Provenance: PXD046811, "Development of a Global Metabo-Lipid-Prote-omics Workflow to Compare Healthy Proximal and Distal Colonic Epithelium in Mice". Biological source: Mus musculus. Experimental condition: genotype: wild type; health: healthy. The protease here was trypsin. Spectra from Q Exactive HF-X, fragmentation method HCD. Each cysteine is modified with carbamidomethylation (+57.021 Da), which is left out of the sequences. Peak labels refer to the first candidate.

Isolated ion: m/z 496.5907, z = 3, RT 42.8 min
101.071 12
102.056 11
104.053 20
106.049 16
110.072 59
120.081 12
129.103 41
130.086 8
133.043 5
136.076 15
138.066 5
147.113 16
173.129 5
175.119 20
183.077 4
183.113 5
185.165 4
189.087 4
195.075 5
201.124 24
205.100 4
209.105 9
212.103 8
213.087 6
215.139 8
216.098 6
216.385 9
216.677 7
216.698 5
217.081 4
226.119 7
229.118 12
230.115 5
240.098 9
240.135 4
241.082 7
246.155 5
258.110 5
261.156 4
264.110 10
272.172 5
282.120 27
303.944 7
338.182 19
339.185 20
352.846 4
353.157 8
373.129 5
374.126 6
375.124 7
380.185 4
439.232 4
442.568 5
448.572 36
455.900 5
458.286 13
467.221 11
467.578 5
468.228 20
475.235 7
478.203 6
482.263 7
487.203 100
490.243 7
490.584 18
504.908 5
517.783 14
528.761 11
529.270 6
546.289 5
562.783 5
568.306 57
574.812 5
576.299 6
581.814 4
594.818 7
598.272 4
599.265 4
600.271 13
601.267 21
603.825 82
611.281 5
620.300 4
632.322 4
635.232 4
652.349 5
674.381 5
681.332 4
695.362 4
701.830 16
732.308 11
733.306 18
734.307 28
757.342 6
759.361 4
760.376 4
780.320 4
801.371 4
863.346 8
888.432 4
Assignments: 175.119 [y1], 272.172 [y2], 482.263 [y8²⁺], 517.783 [y9²⁺], 568.306 [y10²⁺], 603.825 [y11²⁺], 448.572 [y12³⁺], 467.578 [y13³⁺], 282.120 [b3], 353.157 [b4], 594.818 [y11-H2O²⁺], 264.110 [b3-H2O], 490.584 [precursor-H2O³⁺], 104.053 [imm. M], 110.072 [imm. H], 120.081 [imm. F]
Peptide call: SGHATAMGTFVRPR
Reliability: 90%
PTMs: none
Molecular formula: C63H102N22O18S
Theoretical neutral mass: 1486.7463 Da
Mass error: +2.7 ppm
Intensity explained: 33%
Cleavages seen: 8 of 13
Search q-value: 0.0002
Source protein: Succinate dehydrogenase assembly factor 1, mitochondrial (Sdhaf1, Q3U276)
Protein positions: 66-79